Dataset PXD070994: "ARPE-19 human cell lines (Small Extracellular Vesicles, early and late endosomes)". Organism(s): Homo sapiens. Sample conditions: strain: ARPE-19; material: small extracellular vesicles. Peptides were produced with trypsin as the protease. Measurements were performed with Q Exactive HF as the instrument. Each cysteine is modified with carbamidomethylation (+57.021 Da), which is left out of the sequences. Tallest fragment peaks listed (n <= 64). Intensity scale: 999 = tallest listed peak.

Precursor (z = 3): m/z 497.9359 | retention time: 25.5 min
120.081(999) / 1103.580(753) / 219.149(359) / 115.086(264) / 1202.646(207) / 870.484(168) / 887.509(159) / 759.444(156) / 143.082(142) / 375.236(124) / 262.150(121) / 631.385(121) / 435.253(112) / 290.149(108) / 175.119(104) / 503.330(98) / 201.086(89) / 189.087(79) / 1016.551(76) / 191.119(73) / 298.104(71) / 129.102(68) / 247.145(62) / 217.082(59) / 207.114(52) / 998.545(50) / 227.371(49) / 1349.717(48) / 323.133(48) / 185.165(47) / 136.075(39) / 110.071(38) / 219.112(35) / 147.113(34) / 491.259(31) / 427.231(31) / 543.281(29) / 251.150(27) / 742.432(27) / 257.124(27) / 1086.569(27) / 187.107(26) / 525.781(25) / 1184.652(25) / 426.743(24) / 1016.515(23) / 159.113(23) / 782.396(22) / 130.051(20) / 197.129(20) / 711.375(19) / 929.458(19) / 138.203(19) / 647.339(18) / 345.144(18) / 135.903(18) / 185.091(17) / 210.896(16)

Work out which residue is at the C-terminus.
Residue: arginine (R).

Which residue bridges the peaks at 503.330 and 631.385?
A gap of 128.055 fits glutamine (Q), residue mass 128.059.

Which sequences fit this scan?
AAFVSEQQQKLSR
Estimated confidence: 99%

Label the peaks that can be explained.
175.119 is y1, 262.150 is y2, 375.236 is y3, 503.330 is y4, 631.385 is y5, 759.444 is y6, 887.509 is y7, 1016.551 is y8, 1103.580 is y9, 1202.646 is y10, 1349.717 is y11, 143.082 is b2, 290.149 is b3, 870.484 is y7-NH3, 435.253 is y7-H2O++, 998.545 is y8-H2O, 543.281 is y9-H2O++, 1184.652 is y10-H2O, 115.086 is a2, 159.113 is int VS-CO, 187.107 is int VS, 189.087 is int SE-CO, 191.119 is int AF-CO, 217.082 is int SE, 219.112 is int AF, 219.149 is int FV-CO, 247.145 is int FV, 257.124 is int QQ, 120.081 is imm. F